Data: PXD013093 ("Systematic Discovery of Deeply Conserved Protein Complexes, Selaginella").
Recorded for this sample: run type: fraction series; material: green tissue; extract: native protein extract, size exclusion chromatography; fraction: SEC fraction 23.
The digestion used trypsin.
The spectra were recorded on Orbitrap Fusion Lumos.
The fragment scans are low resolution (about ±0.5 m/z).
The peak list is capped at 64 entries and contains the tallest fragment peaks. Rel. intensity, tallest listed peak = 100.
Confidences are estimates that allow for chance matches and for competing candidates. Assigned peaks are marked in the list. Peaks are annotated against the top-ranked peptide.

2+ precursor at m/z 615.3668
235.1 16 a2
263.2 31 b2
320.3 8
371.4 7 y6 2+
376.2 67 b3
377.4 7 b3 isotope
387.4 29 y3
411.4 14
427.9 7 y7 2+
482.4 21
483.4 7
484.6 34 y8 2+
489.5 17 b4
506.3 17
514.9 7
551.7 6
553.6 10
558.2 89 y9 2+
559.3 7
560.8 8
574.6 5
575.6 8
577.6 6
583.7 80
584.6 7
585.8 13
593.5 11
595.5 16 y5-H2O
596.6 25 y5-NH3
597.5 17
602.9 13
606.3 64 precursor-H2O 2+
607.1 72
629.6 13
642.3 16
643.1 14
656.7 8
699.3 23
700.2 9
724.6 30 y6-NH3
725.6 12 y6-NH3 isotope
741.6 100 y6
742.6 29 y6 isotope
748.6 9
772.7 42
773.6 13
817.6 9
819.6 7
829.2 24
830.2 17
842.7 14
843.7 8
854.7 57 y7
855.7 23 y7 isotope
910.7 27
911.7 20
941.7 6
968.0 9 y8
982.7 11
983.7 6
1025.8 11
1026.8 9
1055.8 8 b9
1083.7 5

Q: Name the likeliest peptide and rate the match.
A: DFLLKPELVR
P(correct): 99%

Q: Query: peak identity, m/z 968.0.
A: The annotation at m/z 968.0 is y8, which stands for the last 8 residues (LLKPELVR), charge 1+.